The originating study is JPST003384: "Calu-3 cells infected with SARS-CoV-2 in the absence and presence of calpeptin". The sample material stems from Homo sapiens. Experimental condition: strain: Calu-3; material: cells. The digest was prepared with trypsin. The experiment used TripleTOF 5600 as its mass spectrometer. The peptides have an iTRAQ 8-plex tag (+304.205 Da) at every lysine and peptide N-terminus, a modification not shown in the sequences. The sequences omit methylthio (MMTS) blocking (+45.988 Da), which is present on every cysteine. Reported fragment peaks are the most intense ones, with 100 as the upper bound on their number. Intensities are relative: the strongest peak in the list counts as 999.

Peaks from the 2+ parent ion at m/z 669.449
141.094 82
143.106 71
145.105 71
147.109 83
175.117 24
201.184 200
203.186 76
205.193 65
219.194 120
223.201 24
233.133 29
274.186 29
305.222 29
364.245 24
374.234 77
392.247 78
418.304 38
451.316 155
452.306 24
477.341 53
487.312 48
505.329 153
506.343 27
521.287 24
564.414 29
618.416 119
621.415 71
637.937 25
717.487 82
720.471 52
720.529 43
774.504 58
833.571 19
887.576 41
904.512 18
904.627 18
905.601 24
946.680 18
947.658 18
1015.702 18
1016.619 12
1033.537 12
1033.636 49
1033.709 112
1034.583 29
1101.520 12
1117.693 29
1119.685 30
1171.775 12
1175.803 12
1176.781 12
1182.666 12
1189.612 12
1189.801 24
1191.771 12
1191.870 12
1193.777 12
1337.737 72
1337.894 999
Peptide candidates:
#1 SLIVGLK (high)
Molecular formula: C48[13C]14H112N14[15N]2O15
Theoretical neutral mass: 1336.8903 Da
Intensity explained: 51%
Source protein: Protein-glutamine gamma-glutamyltransferase 2 (TGM2, P21980)
Order not fixed by the main ion series: none
Peak identities:
ion	m/z
a1	364.245
b1	392.247
y1	451.316
a2	477.341
b2-H2O	487.312
b2	505.329
b3	618.416
y3	621.415
b4	717.487
b5	774.504
y5	833.571
b6	887.576
precursor	1337.894